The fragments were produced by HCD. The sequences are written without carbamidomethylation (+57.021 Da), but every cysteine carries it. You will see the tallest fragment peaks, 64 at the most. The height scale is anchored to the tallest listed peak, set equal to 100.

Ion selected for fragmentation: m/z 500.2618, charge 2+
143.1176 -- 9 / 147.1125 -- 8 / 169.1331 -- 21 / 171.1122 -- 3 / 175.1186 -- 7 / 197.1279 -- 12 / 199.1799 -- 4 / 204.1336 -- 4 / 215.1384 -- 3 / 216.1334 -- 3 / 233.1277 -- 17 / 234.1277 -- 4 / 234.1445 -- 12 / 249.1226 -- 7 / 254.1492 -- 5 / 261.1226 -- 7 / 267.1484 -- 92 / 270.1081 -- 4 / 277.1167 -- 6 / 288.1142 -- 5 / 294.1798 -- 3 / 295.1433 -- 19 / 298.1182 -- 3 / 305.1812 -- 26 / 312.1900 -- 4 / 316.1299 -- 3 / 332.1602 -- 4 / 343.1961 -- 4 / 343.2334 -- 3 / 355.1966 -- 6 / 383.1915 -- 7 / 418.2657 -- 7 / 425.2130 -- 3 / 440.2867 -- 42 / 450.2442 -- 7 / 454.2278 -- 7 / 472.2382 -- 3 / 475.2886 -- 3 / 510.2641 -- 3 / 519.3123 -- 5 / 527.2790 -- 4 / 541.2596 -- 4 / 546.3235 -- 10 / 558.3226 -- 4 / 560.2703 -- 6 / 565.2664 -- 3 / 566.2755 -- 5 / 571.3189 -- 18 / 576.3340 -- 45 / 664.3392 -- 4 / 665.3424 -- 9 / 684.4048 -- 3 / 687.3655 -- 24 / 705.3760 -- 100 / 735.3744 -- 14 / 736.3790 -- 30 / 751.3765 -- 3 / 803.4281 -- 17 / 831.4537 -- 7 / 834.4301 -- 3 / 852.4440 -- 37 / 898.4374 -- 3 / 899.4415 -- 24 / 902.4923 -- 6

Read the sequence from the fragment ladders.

The precursor, m/z 500.2618 with charge state 2+, has neutral mass 998.509 Da.

y fragments, read from the C-terminus, starting with one water and one proton (19.018):
y1 147.1125: +128.0947 = K
y2 234.1445: +87.0320 = S
y3 305.1812: +71.0367 = A
y4 418.2657: +113.0845 = L/I
y5 519.3123: +101.0466 = T
y6 576.3340: +57.0217 = G
y7 705.3760: +129.0420 = E
y8 852.4440: +147.0680 = F
From the last y ion to the whole peptide (MH+): 147.07 = F

Result: FFEGTIASK, 998.507 Da (calculated). These steps cannot tell L from I.

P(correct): 0.99
Fragment ions: y(1) 147.1125 | y(2) 234.1445 | y(3) 305.1812 | y(4) 418.2657 | y(5) 519.3123 | y(6) 576.3340 | y(7) 705.3760 | y(8) 852.4440 | b(2) 295.1433 | y(2)-H2O 216.1334 | y(6)-H2O 558.3226 | y(7)-H2O 687.3655 | y(8)-H2O 834.4301 | a(2) 267.1484 | int TI-H2O 197.1279 | int TI 215.1384 | int FE-CO 249.1226 | int FE 277.1167 | int GTIA 343.1961